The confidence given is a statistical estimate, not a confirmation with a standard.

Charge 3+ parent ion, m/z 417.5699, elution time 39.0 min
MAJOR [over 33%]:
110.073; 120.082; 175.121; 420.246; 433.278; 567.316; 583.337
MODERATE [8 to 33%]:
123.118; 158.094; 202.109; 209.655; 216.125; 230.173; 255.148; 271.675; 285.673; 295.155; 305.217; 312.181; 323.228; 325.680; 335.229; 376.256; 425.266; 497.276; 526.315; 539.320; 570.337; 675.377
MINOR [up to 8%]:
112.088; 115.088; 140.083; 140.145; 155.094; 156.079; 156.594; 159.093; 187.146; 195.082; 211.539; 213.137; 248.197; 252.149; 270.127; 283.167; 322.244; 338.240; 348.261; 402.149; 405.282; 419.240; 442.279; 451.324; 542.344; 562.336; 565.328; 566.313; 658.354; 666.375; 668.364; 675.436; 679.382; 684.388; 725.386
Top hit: (+304.21)-DFTGTIHR 0.99
Modified residues: a TMTpro tag on the N-terminus; Monoisotopic mass: 1249.6740 Da; Cleavages seen: 7 of 7; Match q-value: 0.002; Organism: Mus musculus; Observed mass: 1249.688 Da
Annotated peaks:
110.073  imm H
112.088  imm R-NH3
120.082  imm F
156.594  y2++
158.094  y1-NH3
175.121  y1
213.137  y3++
255.148  y4-NH3++
283.167  y5-H2O++
295.155  y2-NH3
305.217  whole tag
312.181  y2
420.246  b1
425.266  y3
526.315  y4
539.320  a2
565.328  y5-H2O
566.313  y5-NH3
567.316  b2
583.337  y5
666.375  y6-H2O
668.364  b3
684.388  y6
725.386  b4

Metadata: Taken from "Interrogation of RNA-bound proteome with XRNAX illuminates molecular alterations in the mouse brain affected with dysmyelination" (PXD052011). Origin (species): Mus musculus. Experimental condition: material: whole brain. Digest: trypsin. MS2 spectra: HCD, acquired on Q Exactive HF-X.